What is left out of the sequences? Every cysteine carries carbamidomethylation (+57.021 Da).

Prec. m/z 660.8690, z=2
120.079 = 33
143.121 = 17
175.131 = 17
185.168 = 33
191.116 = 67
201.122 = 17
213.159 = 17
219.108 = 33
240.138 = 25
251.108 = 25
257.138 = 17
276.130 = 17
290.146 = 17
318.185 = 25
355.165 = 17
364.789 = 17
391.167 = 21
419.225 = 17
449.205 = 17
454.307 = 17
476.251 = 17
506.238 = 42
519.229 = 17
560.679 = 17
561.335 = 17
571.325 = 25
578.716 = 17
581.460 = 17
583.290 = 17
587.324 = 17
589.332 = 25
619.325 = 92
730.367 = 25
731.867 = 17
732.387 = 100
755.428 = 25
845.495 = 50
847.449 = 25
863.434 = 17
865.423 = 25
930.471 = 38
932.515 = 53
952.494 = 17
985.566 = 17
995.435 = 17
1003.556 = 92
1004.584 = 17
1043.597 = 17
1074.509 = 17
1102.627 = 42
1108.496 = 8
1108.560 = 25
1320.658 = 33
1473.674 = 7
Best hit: AFVASLLLGNGMK [99%]
Modified residues: none
Calculated mass: 1319.7271 Da
Error: -2.8 ppm
Bonds covered: 8 of 12
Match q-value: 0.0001
Protein match: Subtilisin-like protease (CEY00_Acc25182, A0A2R6PYN9)
Species: Actinidia chinensis
Peak identities: 506.238 = y5; 619.325 = y6; 845.495 = y8; 932.515 = y9; 1003.556 = y10; 1102.627 = y11; 318.185 = b3; 476.251 = b5; 589.332 = b6; 1043.597 = b11; 985.566 = y10-H2O; 571.325 = b6-H2O; 191.116 = a2; 201.122 = internal SL; 120.079 = imm(F)

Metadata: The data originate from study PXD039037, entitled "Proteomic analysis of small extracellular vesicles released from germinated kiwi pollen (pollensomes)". The sample is from Actinidia chinensis. Sample conditions: material: extracellular vesicles from pollen; treatment: germinated pollen; medium: germination medium (10% sucrose, boric acid, calcium nitrate). The digestion used trypsin. Analysis was carried out on TripleTOF 6600.